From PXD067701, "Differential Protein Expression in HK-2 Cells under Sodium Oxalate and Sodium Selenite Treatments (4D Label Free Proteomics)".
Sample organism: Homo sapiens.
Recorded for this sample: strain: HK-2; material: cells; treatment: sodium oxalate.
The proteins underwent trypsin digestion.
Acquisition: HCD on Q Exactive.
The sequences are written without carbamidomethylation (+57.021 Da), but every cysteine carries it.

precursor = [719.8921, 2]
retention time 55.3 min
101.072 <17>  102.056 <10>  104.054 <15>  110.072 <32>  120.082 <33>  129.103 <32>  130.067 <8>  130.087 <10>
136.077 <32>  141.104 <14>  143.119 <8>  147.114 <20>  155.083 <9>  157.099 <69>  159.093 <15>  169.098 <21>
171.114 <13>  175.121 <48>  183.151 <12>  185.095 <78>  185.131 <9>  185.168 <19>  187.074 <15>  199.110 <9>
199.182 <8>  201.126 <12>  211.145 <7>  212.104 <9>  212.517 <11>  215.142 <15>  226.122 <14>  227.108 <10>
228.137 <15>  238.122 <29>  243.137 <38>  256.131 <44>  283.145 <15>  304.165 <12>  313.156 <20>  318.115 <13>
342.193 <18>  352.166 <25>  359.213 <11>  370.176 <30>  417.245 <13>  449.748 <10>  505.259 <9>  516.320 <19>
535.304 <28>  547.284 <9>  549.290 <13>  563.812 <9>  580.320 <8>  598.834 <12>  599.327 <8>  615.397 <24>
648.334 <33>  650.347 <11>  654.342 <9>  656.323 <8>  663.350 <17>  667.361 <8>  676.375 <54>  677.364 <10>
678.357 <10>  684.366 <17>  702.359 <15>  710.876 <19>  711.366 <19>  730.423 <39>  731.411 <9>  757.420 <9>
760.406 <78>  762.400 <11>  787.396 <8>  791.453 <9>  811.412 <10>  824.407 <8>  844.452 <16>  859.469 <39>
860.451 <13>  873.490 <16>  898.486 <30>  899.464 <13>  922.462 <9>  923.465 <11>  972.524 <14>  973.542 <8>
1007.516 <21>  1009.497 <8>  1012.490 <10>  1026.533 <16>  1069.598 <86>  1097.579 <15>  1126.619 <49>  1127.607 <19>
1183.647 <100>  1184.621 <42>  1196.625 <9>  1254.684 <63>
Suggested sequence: SPAGGPLEDVVIER, very strong, 99%
Modified residues: none; Elemental formula: C62H103N17O22; Monoisotopic mass: 1437.7464 Da; Share of listed intensity explained: 54%; Bonds covered: 12 of 13; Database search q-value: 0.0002; Protein match: Peptidyl-prolyl cis-trans isomerase FKBP10 (FKBP10, Q96AY3)
Interpreted peaks:
175.121	y1
304.165	y2
417.245	y3
516.320	y4
615.397	y5
730.423	y6
859.469	y7
1069.598	y9
535.304	y9++
1126.619	y10
563.812	y10++
1183.647	y11
1254.684	y12
676.375	y13++
185.095	b2
256.131	b3
313.156	b4
370.176	b5
580.320	b7
923.465	b10
667.361	y13-H2O++
238.122	b3-H2O
352.166	b5-H2O
157.099	a2
228.137	a3
710.876	precursor-H2O++
711.366	precursor-NH3++
141.104	int. PA-CO
155.083	int. GP
169.098	int. PA
183.151	int. PL-CO
211.145	int. PL
212.104	int. GGP
215.142	int. LE-CO
226.122	int. PAG
243.137	int. LE
283.145	int. PAGG
102.056	imm E